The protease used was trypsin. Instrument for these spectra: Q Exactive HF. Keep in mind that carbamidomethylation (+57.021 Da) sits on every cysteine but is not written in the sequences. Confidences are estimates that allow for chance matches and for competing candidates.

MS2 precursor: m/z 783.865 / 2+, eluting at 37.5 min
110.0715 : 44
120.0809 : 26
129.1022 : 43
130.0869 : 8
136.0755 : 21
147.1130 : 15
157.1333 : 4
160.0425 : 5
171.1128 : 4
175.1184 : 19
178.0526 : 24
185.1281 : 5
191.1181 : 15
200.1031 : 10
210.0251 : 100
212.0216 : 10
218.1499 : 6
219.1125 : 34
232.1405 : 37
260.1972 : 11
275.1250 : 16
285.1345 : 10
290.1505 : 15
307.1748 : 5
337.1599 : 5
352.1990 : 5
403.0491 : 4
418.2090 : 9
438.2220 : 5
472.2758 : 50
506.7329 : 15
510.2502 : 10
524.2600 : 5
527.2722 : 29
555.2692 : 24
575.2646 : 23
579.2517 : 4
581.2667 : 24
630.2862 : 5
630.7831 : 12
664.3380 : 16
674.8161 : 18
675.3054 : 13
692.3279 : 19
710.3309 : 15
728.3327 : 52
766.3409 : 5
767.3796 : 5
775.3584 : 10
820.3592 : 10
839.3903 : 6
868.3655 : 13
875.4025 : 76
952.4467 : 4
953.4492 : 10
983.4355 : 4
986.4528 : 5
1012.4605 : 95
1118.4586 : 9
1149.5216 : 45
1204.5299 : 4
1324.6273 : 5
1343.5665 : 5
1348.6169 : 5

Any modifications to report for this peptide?
No, none to report.

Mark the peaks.
ion	m/z
y1 +R	175.12
y2 +G	232.14
y5 +GYE	581.27
y6 +F	728.33
y7 +F	875.40
y8 +H	1012.46
y8 2+	506.73
y9 +H	1149.52
y9 2+	575.26
y11 +AQ	1348.62
y11 2+	674.82
y12 2+ +A	710.33
b2 +FA	219.11
b3 +A	290.15
b4 +Q	418.21
b5 +H	555.27
b6 +H	692.33
b7 +F	839.39
b8 +F	986.45
y10-H2O 2+	630.29
y10-NH3 2+	630.78
b6-NH3	675.31
a2	191.12
a5	527.27
parent-NH3 2+	775.36
internal-AQ	200.10
internal-HH	275.13
internal-HF	285.13
internal-AQH	337.16
H immonium	110.07
F immonium	120.08
Y immonium	136.08

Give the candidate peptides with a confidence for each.
FAAQHHFFGYEGR
Probability: 0.99

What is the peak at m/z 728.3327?
m/z 728.3327 is identified as y6, representing the last 6 residues (FGYEGR), charge 1+.

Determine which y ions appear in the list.
y1, y2, y5, y6, y7, y8, y9, y11 and y12.